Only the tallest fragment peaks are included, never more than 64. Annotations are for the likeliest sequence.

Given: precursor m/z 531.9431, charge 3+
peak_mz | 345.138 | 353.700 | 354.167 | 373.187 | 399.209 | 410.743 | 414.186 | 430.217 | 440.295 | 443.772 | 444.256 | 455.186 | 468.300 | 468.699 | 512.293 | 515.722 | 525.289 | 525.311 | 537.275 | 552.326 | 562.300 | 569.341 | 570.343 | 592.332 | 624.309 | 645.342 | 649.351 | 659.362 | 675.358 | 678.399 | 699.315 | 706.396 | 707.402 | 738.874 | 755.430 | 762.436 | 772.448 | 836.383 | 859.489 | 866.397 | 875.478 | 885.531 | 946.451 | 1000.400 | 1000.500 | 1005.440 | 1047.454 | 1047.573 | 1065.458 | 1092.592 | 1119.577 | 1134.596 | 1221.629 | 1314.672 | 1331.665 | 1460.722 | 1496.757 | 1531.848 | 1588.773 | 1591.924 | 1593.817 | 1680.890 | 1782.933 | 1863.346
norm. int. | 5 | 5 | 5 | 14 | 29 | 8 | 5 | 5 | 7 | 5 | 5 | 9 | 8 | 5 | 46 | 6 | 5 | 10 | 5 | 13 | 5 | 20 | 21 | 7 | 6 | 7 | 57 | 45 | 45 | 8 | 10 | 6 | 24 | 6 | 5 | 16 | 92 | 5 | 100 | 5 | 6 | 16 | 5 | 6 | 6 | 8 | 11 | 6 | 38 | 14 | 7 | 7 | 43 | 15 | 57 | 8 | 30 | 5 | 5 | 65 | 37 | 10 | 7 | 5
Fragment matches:
m/z 373.187: b3
m/z 399.209: y3
m/z 512.293: y4
m/z 649.351: y5
m/z 762.436: y6
m/z 859.489: y7
m/z 1047.573: y9
m/z 1134.596: y10
m/z 1221.629: y11
m/z 1496.757: y13
m/z 1593.817: prec
Likeliest peptide: PFQSSSTPLHLSHR (0.99)
Mods: none
Theoretical neutral mass: 1592.8059 Da
Protein: WD repeat and HMG-box DNA-binding protein 1 (Wdhd1, P59328)
Position in protein: 425-438
Species: Mus musculus
Residues whose order the peaks leave open: F2-Q3, S6-T7, S12-R14

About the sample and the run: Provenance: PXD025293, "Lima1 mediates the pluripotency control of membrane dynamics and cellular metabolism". The sample originates from Mus musculus. Peptides were generated by digestion with trypsin. These spectra were measured on timsTOF Pro. The peak lists were processed by MaxQuant, which moves fragments of known charge to their 1+ m/z.